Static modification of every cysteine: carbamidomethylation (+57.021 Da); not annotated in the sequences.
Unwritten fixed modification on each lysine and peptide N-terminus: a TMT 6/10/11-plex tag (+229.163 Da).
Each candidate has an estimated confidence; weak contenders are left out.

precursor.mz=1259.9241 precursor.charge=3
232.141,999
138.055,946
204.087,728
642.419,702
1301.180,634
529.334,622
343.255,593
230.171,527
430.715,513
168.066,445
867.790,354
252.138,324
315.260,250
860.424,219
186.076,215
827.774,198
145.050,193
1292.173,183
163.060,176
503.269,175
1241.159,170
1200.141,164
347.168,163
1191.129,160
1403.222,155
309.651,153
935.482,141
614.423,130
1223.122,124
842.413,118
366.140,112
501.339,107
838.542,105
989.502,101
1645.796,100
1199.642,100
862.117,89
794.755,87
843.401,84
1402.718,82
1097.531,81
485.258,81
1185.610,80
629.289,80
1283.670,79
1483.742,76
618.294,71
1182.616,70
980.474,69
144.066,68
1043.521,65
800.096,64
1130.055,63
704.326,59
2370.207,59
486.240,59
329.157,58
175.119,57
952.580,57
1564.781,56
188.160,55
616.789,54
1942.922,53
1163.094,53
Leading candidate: LWLPVN[Glycan:HexNAc2Hex6]LTWADLEDRDGR at M+1 (90%)
Calculated monoisotopic mass: 3775.7401 Da | Explained intensity: 84%
Assigned peaks: HexNAc fragment oxonium = 138.055, HexNAc fragment oxonium = 144.066, HexNAc-2H2O oxonium = 168.066, y1 = 175.119, HexNAc-H2O oxonium = 186.076, HexNAc oxonium = 204.087, whole tag = 230.171, y2 = 232.141, y4^2 = 252.138, y5^2 = 309.651, a1 = 315.260, y3-H2O = 329.157, b1 = 343.255, y3 = 347.168, HexHexNAc oxonium = 366.140, y7^2 = 430.715, y4-H2O = 485.258, y4-NH3 = 486.240, a2 = 501.339, y4 = 503.269, b2 = 529.334, a3 = 614.423, y10^2 = 616.789, y5 = 618.294, b3 = 642.419, Y0^3 = 800.096, b5 = 838.542, y7-H2O = 842.413, y7-NH3 = 843.401, y7 = 860.424, Y1^3 = 867.790, y16^2 = 935.482, b6 = 952.580, Y3^3 = 989.502, Y4^3 = 1043.521, Y5^3 = 1097.531, Y0^2 = 1199.642, Y0^2 M+1 = 1200.141, Y1^2 = 1301.180, Y2^2 = 1402.718, Y2^2 M+1 = 1403.222, Y3^2 = 1483.742, Y4^2 = 1564.781, Y5^2 = 1645.796

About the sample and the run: The sample derives from Homo sapiens. Experimental condition: material: lung tissue; clinical group: never-smoker lung adenocarcinoma without EGFR or ALK alteration; extract: tryptic peptides, high-pH reversed-phase fraction, global proteome; fraction: 18. The proteins were cleaved with trypsin. Which instrument and fragmentation? Q Exactive and HCD.